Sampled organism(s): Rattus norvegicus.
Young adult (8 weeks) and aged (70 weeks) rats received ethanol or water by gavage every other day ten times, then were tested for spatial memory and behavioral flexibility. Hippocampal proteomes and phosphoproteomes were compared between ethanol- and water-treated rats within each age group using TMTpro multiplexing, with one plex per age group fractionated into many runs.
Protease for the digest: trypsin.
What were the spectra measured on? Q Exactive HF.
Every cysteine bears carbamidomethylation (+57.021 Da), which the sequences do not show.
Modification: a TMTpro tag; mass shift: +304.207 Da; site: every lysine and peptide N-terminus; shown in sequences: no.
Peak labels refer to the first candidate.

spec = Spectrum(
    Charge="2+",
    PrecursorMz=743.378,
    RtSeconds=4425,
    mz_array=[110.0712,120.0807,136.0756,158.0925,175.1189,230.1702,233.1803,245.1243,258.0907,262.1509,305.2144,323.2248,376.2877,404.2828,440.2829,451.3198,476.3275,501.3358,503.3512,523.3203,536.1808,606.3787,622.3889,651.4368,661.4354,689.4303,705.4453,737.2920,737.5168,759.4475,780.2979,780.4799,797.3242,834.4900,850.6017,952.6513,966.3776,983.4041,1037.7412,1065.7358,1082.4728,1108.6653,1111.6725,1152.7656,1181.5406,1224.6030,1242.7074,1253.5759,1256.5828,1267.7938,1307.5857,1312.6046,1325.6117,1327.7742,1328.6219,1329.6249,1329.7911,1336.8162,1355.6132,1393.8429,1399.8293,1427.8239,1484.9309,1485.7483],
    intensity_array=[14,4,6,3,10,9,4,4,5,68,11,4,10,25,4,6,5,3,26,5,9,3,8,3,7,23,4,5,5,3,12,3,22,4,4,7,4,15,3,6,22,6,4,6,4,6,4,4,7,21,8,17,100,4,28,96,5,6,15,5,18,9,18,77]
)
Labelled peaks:
1485.75  precursor
262.15  y2
503.35  b2
404.28  b1
689.43  b3
1082.47  y8
797.32  y6
983.40  y7
780.30  y6-NH3
305.21  cleaved tag
175.12  y1
376.29  a1
536.18  int PCYD
661.44  a3
136.08  Y immonium
1224.60  b7
966.38  y7-NH3
245.12  y2-NH3
158.09  y1-NH3
Possible sequences:
#1 VVWPCYDSR - near certain
Elemental formula: C61[13C]7H101N15[15N]2O18S | Theoretical neutral mass: 1484.7407 Da | Explained intensity: 42% | Backbone bonds with an ion: 5 of 8 | Order not fixed by the main ion series: P4-D7